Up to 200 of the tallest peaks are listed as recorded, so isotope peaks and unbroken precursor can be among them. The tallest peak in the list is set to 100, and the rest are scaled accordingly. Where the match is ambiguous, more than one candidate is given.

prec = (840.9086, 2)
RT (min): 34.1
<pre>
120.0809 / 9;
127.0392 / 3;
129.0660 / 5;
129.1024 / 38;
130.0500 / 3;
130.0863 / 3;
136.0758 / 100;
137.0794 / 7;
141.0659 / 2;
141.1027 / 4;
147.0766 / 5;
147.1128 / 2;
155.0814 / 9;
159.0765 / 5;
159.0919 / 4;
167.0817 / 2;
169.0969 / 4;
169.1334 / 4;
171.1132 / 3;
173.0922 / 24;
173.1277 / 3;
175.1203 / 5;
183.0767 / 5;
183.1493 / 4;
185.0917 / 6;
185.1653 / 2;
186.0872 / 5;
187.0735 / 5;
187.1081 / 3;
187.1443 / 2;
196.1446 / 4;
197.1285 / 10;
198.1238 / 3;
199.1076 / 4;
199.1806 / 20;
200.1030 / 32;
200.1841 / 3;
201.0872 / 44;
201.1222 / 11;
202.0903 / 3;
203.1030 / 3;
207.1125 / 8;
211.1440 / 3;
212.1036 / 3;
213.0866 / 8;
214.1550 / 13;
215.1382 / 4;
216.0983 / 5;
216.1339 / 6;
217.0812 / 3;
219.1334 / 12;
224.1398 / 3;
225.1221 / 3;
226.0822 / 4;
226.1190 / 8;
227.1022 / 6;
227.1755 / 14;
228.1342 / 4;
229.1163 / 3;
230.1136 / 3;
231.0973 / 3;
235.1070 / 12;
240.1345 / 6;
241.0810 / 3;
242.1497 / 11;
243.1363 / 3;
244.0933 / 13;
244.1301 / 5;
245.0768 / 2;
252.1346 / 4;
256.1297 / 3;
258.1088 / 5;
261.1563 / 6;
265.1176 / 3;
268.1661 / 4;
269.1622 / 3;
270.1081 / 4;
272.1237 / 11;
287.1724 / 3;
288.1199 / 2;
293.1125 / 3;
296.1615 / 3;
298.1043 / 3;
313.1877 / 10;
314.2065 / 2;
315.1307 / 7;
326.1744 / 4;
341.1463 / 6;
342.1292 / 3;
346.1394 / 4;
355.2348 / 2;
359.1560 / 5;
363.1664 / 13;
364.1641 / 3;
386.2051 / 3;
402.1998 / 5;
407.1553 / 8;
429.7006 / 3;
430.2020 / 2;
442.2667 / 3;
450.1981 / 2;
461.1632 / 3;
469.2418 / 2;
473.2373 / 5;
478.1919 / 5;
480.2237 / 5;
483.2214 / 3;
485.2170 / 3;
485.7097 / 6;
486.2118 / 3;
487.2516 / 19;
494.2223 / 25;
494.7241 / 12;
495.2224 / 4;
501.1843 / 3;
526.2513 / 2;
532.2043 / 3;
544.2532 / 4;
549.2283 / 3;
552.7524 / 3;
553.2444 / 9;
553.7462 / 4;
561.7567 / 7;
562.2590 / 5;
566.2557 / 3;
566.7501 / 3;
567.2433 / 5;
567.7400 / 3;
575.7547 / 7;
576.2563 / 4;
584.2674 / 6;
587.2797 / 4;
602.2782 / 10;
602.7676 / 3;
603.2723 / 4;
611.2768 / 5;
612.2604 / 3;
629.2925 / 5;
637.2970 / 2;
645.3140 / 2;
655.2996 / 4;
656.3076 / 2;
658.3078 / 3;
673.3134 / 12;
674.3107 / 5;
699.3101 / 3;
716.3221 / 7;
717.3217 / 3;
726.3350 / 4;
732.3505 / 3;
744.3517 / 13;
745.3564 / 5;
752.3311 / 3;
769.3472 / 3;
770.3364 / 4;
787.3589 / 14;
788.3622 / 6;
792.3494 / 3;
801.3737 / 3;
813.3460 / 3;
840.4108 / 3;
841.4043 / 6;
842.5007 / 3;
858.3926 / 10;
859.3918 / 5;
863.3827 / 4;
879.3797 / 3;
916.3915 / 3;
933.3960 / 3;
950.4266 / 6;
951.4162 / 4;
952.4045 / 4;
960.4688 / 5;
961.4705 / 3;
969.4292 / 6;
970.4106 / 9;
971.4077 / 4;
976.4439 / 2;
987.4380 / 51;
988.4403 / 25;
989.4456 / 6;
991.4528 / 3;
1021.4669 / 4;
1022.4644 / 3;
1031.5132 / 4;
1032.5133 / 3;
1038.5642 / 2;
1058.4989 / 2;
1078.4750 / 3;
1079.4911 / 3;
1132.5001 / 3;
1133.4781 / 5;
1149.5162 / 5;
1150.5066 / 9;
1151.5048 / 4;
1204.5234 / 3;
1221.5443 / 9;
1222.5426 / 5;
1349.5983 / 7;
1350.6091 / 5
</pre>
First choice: AEASKDAANEYAQILS
Posterior probability: 0.99
Molecular formula: C71H113N19O28
Calculated monoisotopic mass: 1679.8002 Da
Bonds covered: 13 of 15
Termini: one end was not made by the enzyme
Residues whose order the peaks leave open: A1-E2, L15-S16
Annotation: y2 219.1334, b2 201.0872, b3 272.1237, b4 359.1560, b5 487.2516, b6 602.2782, b7 673.3134, b8 744.3517, b9 858.3926, b9^2 429.7006, b10 987.4380, b10^2 494.2223, b11 1150.5066, b11^2 575.7547, b12 1221.5443, b12^2 611.2768, b13 1349.5983, y2-H2O 201.1222, y3-H2O 314.2065, y4-H2O 442.2667, y14-NH3^2 732.3505, b2-H2O 183.0767, b4-H2O 341.1463, b5-H2O 469.2418, b6-H2O 584.2674, b7-H2O 655.2996, b8-H2O 726.3350, b8-NH3^2 364.1641, b10-H2O 969.4292, b10-NH3 970.4106, b10-H2O^2 485.2170, b10-NH3^2 485.7097, b11-H2O 1132.5001, b11-NH3 1133.4781, b11-H2O^2 566.7501, b11-NH3^2 567.2433, a2 173.0922, a3 244.1301, internal AS-H2O 141.0659, internal AS 159.0765, internal AN 186.0872, internal DA 187.0735, internal SK-H2O 198.1238, internal IL-CO 199.1806, internal AQ 200.1030, internal YA-CO 207.1125, internal QI-CO 214.1550, internal NE-CO 216.0983, internal SK 216.1339, internal NE-H2O 226.0822, internal IL 227.1755, internal YA 235.1070, internal QI 242.1497, internal NE 244.0933, internal DAA 258.1088, internal EY-CO 265.1176, internal ASK-H2O 269.1622, internal EAS-H2O 270.1081, internal ASK 287.1724, internal EAS 288.1199, internal EY 293.1125, internal AQI 313.1877, internal ANE 315.1307, internal QIL 355.2348, internal YAQ 363.1664, internal KDAA 386.2051, internal ASKD 402.1998, internal NEY 407.1553, internal ANEY 478.1919, Imm-Y 136.0758, Imm-Y iso1 137.0794, internal IL-CO iso1 200.1841, b2 iso1 202.0903, b9^2 iso1 430.2020, b10-NH3^2 iso1 486.2118, b10^2 iso1 494.7241, b10^2 iso2 495.2224, b11-NH3^2 iso1 567.7400, b11^2 iso1 576.2563, b7-H2O iso1 656.3076, b7 iso1 674.3107, b8 iso1 745.3564, b9 iso1 859.3918, b10-NH3 iso1 971.4077, b10 iso1 988.4403, b10 iso2 989.4456, b11 iso1 1151.5048, b12 iso1 1222.5426, b13 iso1 1350.6091

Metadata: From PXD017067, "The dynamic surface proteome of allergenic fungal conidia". Experimental condition: organism: Alternaria alternata; material: resting conidia. enzyme=trypsin. The mass spectrometer was Q Exactive.